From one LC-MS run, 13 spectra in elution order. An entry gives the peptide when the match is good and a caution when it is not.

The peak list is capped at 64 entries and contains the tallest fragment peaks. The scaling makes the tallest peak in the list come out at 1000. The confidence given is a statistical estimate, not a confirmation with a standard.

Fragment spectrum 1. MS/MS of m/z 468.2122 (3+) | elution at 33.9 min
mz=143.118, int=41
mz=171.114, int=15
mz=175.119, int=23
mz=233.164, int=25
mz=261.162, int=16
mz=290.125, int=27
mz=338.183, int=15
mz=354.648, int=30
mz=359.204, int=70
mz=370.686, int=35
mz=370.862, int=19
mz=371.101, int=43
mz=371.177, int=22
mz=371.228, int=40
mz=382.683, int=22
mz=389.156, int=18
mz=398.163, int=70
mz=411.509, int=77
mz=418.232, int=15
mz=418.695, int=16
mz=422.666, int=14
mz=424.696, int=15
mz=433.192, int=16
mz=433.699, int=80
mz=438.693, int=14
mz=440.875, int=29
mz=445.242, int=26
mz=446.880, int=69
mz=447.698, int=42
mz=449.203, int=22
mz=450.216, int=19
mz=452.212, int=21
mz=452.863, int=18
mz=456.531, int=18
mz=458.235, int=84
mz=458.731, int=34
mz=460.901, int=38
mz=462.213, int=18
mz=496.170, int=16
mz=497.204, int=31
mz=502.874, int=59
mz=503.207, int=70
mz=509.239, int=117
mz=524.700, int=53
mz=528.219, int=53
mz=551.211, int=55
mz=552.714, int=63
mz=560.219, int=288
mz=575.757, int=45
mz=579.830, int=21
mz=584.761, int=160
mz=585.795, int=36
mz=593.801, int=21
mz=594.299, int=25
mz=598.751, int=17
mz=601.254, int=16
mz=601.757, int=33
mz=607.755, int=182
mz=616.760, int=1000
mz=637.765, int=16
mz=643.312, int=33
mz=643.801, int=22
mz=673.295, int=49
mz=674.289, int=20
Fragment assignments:
mz,ion
452.212,y4+
509.239,y5+
524.700,y10++
560.219,y11++
616.760,y12++
411.509,y12+++
449.203,y13+++
171.114,b2+
445.242,y5-CH4SO+
528.219,y11-CH4SO++
551.211,y11-H2O++
584.761,y12-CH4SO++
607.755,y12-H2O++
143.118,a2+
446.880,precursor-CH4SO+++
462.213,precursor-H2O+++
Candidate: GILAADESVGSM[Oxidation]AK plus a calcium ion in place of two protons (+37.947 Da), site not determined - 0.40

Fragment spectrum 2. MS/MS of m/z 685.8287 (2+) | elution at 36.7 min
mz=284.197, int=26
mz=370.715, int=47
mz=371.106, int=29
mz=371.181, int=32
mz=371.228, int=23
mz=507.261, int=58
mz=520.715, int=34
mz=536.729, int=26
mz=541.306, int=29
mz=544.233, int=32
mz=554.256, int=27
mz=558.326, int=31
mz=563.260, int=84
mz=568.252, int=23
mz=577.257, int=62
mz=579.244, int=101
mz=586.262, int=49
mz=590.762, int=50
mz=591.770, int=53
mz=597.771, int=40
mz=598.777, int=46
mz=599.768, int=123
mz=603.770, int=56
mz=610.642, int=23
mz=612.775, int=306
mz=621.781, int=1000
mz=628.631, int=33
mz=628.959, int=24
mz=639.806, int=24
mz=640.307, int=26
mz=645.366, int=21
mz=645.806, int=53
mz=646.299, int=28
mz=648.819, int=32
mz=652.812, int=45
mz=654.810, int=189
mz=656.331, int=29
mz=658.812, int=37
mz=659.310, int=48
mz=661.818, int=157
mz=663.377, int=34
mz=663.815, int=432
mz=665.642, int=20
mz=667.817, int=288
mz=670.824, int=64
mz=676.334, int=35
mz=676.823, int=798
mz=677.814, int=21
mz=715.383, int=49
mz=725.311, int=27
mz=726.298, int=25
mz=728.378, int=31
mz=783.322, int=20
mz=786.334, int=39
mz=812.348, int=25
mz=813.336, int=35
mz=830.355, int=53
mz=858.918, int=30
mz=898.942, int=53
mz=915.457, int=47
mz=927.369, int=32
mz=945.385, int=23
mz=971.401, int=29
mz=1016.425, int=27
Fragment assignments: no ion series assigned
Candidate: unknown

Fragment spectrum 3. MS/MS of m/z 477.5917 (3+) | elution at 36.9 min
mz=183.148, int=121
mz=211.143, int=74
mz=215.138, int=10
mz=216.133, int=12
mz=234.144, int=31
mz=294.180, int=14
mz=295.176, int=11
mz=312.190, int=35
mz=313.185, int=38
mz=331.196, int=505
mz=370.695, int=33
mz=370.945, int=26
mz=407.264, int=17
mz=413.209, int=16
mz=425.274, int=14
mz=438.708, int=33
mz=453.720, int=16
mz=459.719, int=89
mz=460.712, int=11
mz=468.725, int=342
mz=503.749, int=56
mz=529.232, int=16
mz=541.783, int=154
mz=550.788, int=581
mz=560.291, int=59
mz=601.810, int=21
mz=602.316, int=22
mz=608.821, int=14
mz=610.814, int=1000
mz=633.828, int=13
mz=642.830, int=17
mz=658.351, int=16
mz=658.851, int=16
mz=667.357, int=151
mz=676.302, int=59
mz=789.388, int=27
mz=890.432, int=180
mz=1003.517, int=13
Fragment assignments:
mz,ion
234.144,y2+
331.196,y3+
503.749,y8++
560.291,y9++
610.814,y10++
667.357,y11++
211.143,b2+
312.190,b3+
425.274,b4+
550.788,b9++
642.830,b11++
216.133,y2-H2O+
313.185,y3-H2O+
601.810,y10-H2O++
658.351,y11-H2O++
294.180,b3-H2O+
407.264,b4-H2O+
541.783,b9-H2O++
633.828,b11-H2O++
183.148,a2+
215.138,int IT
529.232,int QERD
602.316,y10-H2O++ isotope
658.851,y11-H2O++ isotope
Candidate: PITIFQERDPSK - 0.99
Calculated mass: 1429.7565 Da; Mass error: -2.3 ppm

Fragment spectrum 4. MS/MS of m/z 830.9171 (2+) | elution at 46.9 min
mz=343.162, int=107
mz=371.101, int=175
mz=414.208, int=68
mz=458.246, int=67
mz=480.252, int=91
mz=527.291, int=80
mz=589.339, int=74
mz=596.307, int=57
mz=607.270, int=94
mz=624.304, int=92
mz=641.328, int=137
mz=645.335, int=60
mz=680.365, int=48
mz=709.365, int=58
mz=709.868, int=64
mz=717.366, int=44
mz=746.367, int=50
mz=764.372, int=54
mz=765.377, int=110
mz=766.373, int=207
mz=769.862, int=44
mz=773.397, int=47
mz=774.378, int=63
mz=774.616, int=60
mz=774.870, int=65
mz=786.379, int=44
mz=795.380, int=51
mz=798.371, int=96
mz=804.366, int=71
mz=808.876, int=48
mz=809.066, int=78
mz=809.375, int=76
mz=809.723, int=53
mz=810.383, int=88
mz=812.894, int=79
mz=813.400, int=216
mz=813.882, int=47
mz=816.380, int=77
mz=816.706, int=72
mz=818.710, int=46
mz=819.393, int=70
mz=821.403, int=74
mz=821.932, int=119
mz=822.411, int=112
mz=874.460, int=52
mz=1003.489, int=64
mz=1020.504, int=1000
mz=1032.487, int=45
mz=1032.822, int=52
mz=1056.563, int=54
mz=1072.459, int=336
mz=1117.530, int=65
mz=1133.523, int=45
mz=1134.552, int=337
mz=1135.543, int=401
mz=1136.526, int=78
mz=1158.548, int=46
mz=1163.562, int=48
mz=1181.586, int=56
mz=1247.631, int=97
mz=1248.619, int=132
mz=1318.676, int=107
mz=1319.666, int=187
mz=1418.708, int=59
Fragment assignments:
mz,ion
480.252,y4+
680.365,y6+
795.380,y7+
1020.504,y9+
1134.552,y10+
1247.631,y11+
1318.676,y12+
709.365,y13++
773.397,y14++
343.162,b3+
527.291,b5+
641.328,b6+
1181.586,b11+
1003.489,y9-NH3+
1117.530,y10-NH3+
624.304,b6-NH3+
1163.562,b11-H2O+
822.411,precursor-NH3++
709.868,y13++ isotope
Candidate: N[Deamidated]QVALNPQN[Deamidated]TVFDAK - 0.50 / NQ[Deamidated]VALNPQN[Deamidated]TVFDAK - 0.35 / N[Deamidated]QVALNPQ[Deamidated]NTVFDAK - 0.05 / NQ[Deamidated]VALNPQ[Deamidated]NTVFDAK - 0.05

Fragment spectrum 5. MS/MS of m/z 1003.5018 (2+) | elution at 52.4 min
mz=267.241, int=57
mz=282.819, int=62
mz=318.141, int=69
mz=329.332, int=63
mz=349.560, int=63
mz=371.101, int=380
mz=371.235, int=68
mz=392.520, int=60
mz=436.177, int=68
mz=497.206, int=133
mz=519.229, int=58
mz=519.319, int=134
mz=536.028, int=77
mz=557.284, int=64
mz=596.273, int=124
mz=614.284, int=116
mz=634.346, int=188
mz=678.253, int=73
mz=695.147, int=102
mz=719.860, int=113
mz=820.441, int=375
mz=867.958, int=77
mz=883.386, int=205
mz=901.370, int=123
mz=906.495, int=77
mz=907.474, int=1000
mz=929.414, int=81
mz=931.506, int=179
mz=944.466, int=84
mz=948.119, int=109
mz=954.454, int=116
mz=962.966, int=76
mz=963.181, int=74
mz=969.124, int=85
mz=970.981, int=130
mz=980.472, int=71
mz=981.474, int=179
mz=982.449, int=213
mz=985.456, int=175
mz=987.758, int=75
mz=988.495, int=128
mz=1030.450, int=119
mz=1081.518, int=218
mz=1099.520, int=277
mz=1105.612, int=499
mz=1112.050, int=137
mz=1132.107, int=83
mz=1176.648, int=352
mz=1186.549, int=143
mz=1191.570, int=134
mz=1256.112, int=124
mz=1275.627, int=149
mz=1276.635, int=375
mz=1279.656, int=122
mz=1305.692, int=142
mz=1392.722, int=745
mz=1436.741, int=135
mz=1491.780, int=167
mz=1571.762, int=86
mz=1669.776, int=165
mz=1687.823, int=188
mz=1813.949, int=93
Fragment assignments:
mz,ion
519.319,y5+
634.346,y6+
820.441,y8+
907.474,y9+
1105.612,y11+
1176.648,y12+
1305.692,y13+
1392.722,y14+
1491.780,y15+
614.284,b6+
1099.520,b11+
1186.549,b12+
1687.823,b17+
497.206,b5-H2O+
596.273,b6-H2O+
883.386,b9-H2O+
982.449,b10-H2O+
1081.518,b11-H2O+
1669.776,b17-H2O+
Candidate: EQ[Deamidated]ANAVSEAVVSSVN[Deamidated]TVATK - 0.55 / EQAN[Deamidated]AVSEAVVSSVN[Deamidated]TVATK - 0.40

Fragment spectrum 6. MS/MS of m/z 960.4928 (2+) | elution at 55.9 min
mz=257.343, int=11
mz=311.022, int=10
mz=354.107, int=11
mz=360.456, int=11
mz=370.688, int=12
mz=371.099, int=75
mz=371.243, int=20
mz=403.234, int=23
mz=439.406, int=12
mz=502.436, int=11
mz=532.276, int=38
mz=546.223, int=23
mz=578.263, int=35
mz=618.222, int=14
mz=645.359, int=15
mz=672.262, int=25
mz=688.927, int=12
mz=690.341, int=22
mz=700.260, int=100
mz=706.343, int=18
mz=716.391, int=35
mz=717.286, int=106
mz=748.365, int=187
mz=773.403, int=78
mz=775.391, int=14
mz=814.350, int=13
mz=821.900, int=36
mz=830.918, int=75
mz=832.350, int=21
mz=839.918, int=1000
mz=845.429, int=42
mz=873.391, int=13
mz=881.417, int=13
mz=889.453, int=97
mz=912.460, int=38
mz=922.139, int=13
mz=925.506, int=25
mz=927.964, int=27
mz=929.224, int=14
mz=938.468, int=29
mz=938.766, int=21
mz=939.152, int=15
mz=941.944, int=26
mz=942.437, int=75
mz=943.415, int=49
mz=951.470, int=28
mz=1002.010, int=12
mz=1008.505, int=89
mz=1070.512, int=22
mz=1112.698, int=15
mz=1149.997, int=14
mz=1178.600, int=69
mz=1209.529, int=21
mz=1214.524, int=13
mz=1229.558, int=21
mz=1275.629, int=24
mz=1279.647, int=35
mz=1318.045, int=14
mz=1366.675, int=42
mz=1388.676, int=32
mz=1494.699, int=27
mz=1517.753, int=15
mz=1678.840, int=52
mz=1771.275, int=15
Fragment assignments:
mz,ion
403.234,y3+
532.276,y4+
645.359,y5+
716.391,y6+
845.429,y7+
1008.505,y8+
1178.600,y10+
1279.647,y11+
1366.675,y12+
1678.840,y16+
839.918,y16++
889.453,y17++
1275.629,b14+
1517.753,b16+
830.918,y16-H2O++
951.470,precursor-H2O++
Candidate: AAVPSGASTGIYEALELRD - 0.99
Calculated mass: 1918.9636 Da; Mass error: +3.9 ppm

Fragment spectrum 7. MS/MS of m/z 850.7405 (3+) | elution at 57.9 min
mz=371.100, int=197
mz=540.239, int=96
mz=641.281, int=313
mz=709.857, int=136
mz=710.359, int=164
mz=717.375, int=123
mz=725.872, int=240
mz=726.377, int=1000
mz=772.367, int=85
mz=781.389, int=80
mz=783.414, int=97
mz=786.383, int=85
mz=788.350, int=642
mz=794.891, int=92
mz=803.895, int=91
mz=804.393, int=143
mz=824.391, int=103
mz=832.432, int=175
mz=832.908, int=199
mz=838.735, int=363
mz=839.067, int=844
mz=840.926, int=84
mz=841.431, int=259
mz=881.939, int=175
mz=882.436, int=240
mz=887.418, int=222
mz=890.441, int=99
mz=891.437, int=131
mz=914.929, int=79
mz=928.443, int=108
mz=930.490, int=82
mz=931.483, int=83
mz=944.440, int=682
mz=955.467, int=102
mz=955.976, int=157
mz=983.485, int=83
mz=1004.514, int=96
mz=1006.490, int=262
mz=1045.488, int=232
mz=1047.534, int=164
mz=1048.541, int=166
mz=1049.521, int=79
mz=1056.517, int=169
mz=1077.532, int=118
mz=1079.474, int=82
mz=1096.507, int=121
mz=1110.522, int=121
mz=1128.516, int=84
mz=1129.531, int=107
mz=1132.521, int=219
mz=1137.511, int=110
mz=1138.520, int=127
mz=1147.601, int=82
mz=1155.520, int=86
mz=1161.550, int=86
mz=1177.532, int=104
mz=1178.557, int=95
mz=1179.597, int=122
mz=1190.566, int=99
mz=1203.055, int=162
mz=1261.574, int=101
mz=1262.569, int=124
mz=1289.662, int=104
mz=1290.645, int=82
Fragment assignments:
mz,ion
540.239,y4+
641.281,y5+
788.350,y6+
887.418,y7+
944.440,y8+
1045.488,y9+
1132.521,y10+
1261.574,y11+
928.443,b9+
1190.566,b11+
1289.662,b12+
709.857,b13++
803.895,b15++
881.939,b17++
955.467,b18++
1056.517,b20++
710.359,b7-H2O+
781.389,b8-H2O+
794.891,b15-H2O++
1129.531,b21-NH3++
804.393,b15++ isotope
882.436,b17++ isotope
955.976,b18++ isotope
1262.569,y11+ isotope
Candidate: IKWGDAGAEYVVESTGVFTTM[Dioxidation]EK - 0.85
Calculated mass: 2549.1996 Da; Mass error: +0.0 ppm

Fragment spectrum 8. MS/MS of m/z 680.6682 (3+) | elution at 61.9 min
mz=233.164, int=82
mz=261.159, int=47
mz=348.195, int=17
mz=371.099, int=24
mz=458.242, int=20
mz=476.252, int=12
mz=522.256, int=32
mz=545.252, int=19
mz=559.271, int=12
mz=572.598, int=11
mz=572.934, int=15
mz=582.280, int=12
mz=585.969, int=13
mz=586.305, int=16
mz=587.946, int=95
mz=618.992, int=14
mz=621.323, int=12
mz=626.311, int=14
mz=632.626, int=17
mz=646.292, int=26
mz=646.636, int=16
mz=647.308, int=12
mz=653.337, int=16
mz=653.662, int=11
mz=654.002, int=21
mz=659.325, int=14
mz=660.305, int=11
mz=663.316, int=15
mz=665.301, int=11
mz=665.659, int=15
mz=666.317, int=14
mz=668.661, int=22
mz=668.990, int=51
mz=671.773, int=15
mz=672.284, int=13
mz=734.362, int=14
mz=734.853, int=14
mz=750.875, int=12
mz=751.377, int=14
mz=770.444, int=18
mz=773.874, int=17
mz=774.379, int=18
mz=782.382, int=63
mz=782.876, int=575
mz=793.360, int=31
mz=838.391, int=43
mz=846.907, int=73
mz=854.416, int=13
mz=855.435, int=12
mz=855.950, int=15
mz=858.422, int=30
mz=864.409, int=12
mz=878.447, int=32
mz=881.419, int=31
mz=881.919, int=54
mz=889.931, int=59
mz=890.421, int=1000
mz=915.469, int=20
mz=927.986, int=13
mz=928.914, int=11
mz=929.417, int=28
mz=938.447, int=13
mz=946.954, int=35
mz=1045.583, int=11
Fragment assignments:
mz,ion
545.252,y5+
646.292,y6+
793.360,y7+
734.362,y13++
782.876,y14++
846.907,y15++
890.421,y16++
946.954,y17++
261.159,b2+
348.195,b3+
476.252,b4+
750.875,y14-CH4SO++
773.874,y14-H2O++
774.379,y14-NH3++
838.391,y15-NH3++
858.422,y16-CH4SO++
881.419,y16-H2O++
881.919,y16-NH3++
458.242,b4-H2O+
938.447,b17-H2O++
233.164,a2+
751.377,y14-CH4SO++ isotope
Candidate: FLSQPFQ[Deamidated]VAEVFTGHM[Oxidation]GK - 0.80

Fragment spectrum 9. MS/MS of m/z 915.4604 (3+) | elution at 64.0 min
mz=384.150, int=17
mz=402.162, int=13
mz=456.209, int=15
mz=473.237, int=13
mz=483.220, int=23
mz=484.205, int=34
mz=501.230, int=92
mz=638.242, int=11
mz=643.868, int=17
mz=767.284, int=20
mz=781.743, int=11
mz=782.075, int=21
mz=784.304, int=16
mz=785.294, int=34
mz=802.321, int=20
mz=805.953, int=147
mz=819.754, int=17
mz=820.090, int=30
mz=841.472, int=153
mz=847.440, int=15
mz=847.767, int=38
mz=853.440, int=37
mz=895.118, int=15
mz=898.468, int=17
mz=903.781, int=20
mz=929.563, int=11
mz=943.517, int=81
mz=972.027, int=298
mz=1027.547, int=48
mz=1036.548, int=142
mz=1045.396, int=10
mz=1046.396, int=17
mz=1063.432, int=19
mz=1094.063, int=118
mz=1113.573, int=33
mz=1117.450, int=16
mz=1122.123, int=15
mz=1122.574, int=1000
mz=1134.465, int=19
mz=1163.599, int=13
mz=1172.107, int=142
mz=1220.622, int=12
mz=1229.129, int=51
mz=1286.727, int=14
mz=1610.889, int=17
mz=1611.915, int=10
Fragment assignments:
mz,ion
929.563,y8+
1286.727,y11+
643.868,y11++
1610.889,y14+
805.953,y14++
841.472,y15++
943.517,y17++
972.027,y18++
1036.548,y19++
1094.063,y20++
1122.574,y21++
1172.107,y22++
1229.129,y23++
819.754,y23+++
853.440,y24+++
402.162,b4+
501.230,b5+
802.321,b8+
1063.432,b11+
1134.465,b12+
1113.573,y21-H2O++
1163.599,y22-NH3++
1220.622,y23-NH3++
384.150,b4-H2O+
483.220,b5-H2O+
484.205,b5-NH3+
784.304,b8-H2O+
785.294,b8-NH3+
1046.396,b11-NH3+
1117.450,b12-NH3+
473.237,a5+
820.090,y23+++ isotope
Candidate: DATNVGDEGGFAPNILEN[Deamidated]KEGLELLK - 0.85
Calculated mass: 2743.3552 Da; Mass error: +1.5 ppm

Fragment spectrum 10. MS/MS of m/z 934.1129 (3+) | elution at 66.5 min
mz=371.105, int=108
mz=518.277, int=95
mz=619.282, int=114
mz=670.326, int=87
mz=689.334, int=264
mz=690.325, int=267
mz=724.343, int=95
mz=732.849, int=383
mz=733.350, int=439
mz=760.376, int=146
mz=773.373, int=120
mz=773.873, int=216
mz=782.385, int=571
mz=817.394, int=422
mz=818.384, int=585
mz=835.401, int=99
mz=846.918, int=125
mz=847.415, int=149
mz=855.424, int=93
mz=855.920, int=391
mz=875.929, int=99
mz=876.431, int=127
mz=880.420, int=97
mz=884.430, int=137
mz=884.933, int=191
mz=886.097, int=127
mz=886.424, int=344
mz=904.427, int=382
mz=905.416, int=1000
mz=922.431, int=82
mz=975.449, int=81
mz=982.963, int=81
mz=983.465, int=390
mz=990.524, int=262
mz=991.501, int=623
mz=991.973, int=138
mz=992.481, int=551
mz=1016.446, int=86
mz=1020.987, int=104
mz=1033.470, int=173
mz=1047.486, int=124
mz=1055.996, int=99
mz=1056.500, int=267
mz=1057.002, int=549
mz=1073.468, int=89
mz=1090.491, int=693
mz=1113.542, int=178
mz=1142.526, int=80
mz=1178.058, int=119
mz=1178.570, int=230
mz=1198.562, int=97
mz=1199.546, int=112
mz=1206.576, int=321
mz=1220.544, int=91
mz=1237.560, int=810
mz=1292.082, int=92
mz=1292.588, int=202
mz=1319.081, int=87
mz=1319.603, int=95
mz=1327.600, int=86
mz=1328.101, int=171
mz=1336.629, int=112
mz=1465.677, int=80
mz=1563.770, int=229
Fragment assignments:
mz,ion
518.277,y4+
689.334,y6+
760.376,y7+
817.394,y8+
904.427,y9+
1033.470,y10+
1090.491,y11+
1237.560,y12+
619.282,y12++
1336.629,y13+
905.416,y17++
983.465,y18++
1057.002,y19++
1113.542,y20++
1178.058,y21++
1206.576,y22++
886.097,y24+++
835.401,b8+
991.501,b9+
732.849,b13++
1563.770,b14+
782.385,b14++
855.920,b15++
884.430,b16++
1020.987,b19++
1056.500,b20++
1292.082,b24++
1327.600,b25++
886.424,y9-H2O+
1016.446,y10-NH3+
1073.468,y11-NH3+
1220.544,y12-NH3+
1319.603,y13-NH3+
1465.677,y14-H2O+
733.350,y14-H2O++
670.326,b7-H2O+
724.343,b13-NH3++
773.373,b14-H2O++
773.873,b14-NH3++
846.918,b15-H2O++
847.415,b15-NH3++
1047.486,b20-H2O++
1319.081,b25-NH3++
884.933,b16++ isotope
1178.570,y21++ isotope
1292.588,b24++ isotope
1328.101,b25++ isotope
Candidate: SGPFGQ[Deamidated]IFRPDNFVFGQ[Deamidated]SGAGNNWAK - 0.90
Calculated mass: 2799.3041 Da; Mass error: +4.5 ppm

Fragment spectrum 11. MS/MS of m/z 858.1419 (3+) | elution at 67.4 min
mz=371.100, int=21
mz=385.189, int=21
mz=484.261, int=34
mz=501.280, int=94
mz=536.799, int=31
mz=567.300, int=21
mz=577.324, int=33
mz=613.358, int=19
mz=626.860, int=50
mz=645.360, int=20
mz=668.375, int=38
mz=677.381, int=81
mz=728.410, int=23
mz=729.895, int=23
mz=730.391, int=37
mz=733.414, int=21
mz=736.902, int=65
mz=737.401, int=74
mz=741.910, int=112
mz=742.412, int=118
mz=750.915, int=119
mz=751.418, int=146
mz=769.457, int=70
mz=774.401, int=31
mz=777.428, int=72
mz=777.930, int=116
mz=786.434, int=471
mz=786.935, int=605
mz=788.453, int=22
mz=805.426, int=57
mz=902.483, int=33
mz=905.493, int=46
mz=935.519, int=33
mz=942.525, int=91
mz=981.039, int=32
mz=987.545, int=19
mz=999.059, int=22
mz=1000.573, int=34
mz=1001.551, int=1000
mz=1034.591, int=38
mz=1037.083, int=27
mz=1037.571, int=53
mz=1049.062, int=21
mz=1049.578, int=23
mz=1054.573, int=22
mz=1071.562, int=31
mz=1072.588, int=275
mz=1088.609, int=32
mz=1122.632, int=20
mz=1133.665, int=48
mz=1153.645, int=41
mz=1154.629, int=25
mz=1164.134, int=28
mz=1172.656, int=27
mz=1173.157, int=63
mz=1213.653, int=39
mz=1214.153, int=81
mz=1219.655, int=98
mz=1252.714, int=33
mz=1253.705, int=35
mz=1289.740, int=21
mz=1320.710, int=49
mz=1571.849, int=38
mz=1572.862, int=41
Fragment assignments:
mz,ion
577.324,y5+
805.426,y7+
1001.551,y9+
501.280,y9++
1072.588,y10+
536.799,y10++
1219.655,y11+
1320.710,y12+
902.483,y17++
1037.083,y19++
1172.656,y22++
613.358,b6+
769.457,b7+
1054.573,b10+
1153.645,b11+
1252.714,b12+
626.860,b12++
677.381,b13++
750.915,b14++
1571.849,b15+
786.434,b15++
1049.062,b20++
1164.134,b22++
1213.653,b23++
751.418,y14-NH3++
668.375,b13-H2O++
741.910,b14-H2O++
742.412,b14-NH3++
777.428,b15-H2O++
777.930,b15-NH3++
385.189,int PGMV
484.261,int PGMVV
786.935,b15++ isotope
1173.157,y22++ isotope
1214.153,b23++ isotope
1572.862,b15+ isotope
Candidate: VETGILRPGMVVTFAPVN[Deamidated]ITTEVK - 0.85
Calculated mass: 2571.3982 Da; Mass error: +2.2 ppm

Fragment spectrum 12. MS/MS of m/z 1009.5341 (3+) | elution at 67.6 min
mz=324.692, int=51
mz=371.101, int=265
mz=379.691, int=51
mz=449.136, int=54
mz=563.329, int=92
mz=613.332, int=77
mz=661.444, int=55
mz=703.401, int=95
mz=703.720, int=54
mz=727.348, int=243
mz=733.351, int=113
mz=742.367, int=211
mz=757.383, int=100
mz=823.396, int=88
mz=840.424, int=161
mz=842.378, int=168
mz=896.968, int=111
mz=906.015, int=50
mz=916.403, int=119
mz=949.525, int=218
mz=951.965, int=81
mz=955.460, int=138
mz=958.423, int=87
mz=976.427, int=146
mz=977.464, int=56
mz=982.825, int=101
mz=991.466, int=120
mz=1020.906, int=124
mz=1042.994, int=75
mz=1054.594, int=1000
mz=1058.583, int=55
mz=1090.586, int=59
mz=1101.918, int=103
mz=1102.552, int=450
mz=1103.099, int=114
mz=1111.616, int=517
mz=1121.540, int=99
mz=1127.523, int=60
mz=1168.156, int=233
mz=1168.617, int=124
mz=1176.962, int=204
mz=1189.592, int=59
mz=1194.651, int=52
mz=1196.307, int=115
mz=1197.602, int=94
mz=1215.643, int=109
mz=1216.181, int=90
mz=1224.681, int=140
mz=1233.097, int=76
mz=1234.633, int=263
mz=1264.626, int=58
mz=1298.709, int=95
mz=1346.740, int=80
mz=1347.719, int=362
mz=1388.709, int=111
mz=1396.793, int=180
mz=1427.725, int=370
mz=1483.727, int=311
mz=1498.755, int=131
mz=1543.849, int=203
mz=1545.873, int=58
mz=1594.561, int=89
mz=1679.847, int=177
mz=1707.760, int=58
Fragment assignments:
mz,ion
727.348,y8+
842.378,y9+
955.460,y10+
1483.727,y15+
742.367,y15++
1679.847,y17+
840.424,y17++
896.968,y18++
1168.617,y23++
1388.709,y28++
563.329,b5+
1121.540,b11+
1234.633,b12+
1347.719,b13+
1543.849,b15+
733.351,y15-H2O++
1102.552,y22-NH3++
1427.725,b14-NH3+
Candidate: HIAQLAGN[Deamidated]SDLILPVPAFNVIN[Deamidated]GGSHAGNK - 0.70

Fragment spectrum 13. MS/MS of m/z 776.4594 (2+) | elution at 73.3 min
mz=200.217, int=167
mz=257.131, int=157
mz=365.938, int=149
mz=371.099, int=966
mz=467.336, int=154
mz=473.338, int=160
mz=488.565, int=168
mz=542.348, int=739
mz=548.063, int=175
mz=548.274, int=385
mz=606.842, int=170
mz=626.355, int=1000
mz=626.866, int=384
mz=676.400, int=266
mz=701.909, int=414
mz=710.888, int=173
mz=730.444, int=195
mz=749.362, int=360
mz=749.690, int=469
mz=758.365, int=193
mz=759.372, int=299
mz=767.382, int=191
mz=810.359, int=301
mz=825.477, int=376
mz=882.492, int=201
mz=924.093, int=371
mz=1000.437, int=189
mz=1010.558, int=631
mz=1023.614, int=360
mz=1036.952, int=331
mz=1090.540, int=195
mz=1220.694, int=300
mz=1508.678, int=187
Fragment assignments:
mz,ion
542.348,y5+
825.477,b10+
882.492,b11+
1010.558,b12+
1220.694,b14+
Candidate: VAVLGASGGIGQPLSLL - 0.85
Calculated mass: 1550.9032 Da; Mass error: +0.7 ppm

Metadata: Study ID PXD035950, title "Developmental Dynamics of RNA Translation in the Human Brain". organism=Homo sapiens. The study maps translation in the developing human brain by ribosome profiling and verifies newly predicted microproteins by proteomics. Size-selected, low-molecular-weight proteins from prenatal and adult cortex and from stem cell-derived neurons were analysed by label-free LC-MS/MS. The sample: material: cerebral cortex; time: adult. Protein cleavage by trypsin. The instrument in this experiment was LTQ Orbitrap Velos; ions were fragmented by CID.